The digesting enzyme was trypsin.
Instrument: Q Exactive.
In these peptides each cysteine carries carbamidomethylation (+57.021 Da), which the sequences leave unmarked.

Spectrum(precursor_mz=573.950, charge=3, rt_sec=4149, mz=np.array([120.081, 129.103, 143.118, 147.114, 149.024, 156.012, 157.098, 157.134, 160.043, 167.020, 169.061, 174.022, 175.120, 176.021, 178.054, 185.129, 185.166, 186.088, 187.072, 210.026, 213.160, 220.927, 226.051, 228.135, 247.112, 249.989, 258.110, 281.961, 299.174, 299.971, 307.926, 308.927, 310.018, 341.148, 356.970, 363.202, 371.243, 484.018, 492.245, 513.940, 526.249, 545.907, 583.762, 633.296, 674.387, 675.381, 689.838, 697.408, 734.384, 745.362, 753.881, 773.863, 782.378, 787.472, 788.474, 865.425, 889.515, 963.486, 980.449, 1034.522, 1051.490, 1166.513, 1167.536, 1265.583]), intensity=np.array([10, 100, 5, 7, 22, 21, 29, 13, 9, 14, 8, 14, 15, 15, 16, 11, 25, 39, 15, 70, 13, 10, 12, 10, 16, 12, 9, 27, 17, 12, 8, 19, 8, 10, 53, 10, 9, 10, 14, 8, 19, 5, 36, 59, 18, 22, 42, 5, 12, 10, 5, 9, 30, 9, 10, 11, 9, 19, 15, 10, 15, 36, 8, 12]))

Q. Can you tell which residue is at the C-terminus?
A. Arginine, R.

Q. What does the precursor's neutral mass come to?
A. Neutral mass = 3 × (m/z − 1.00728) = 1718.828 Da.

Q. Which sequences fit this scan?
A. GVGQLVDADMNKESTR - near certain

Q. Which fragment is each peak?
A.
y1 +R	175.120
y3 +ST	363.202
y4 +E	492.245
y6 +NK	734.384
y7 +M	865.425
y8 +D	980.449
y9 +A	1051.490
y9^2	526.249
y10 +D	1166.513
y10^2	583.762
y11 +V	1265.583
y11^2	633.296
y12^2 +L	689.838
y14^2 +GQ	782.378
b2 +GV	157.098
y13-NH3^2	745.362
y14-NH3^2	773.863
a2	129.103
int LV-CO	185.166
int GQ	186.088
int DA	187.072
int LV	213.160
int GQL	299.174

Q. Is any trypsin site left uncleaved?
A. 1 left uncut: after K12.

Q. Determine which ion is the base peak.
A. Ion: a2. m/z: 129.103. Corresponds to the first 2 residues (GV), charge 1+, minus CO.